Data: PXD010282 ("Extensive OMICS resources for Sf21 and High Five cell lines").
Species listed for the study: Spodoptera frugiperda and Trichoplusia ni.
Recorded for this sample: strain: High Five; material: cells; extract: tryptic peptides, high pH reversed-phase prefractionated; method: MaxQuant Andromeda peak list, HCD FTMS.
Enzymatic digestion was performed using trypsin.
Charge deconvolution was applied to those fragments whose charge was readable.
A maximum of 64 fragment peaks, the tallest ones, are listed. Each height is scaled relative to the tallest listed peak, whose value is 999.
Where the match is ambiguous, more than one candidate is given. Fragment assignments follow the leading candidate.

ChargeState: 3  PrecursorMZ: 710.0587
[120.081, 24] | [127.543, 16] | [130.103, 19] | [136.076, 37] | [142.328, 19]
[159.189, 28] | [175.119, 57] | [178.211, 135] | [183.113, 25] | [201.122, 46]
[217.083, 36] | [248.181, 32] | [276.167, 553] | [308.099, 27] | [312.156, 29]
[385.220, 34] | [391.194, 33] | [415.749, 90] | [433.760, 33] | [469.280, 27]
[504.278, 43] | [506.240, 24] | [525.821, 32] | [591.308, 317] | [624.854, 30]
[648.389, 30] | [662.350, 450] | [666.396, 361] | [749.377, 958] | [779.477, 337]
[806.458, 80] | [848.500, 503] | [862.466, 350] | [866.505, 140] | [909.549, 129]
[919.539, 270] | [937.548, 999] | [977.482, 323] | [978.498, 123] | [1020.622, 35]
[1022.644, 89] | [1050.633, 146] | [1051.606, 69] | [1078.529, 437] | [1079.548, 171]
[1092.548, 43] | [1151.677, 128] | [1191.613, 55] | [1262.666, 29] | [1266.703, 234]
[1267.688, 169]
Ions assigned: 175.12 = y1 | 276.17 = y2 | 391.19 = y3 | 504.28 = y4 | 591.31 = y5 | 662.35 = y6 | 749.38 = y7 | 862.47 = y8 | 977.48 = y9 | 1078.53 = y10 | 1191.61 = y11 | 1262.67 = y12 | 385.22 = b3 | 666.40 = b6 | 779.48 = b7 | 866.51 = b8 | 433.76 = b8^2 | 937.55 = b9 | 469.28 = b9^2 | 1050.63 = b10 | 525.82 = b10^2 | 1151.68 = b11 | 1266.70 = b12 | 648.39 = b6-18 | 848.50 = b8-18 | 919.54 = b9-18 | 624.85 = b12-18^2 | 201.12 = a2 | 909.55 = a9 | 1022.64 = a10 | 217.08 = int(TD)
Plausible peptides:
#1 EVRPALISALTDLSASLDTR [99%]
PTMs: none
Formula: C91H158N26O32
Intensity explained: 86%
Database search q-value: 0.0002
From protein: Interferon-related developmental regulator 1 (LOC113502267, A0A7E5WFT7)
Position in protein: 145-164
Organism: Trichoplusia ni
Precursor neutral mass: 2127.154 Da
Residues the ladder does not order: E1-R3, P4-L6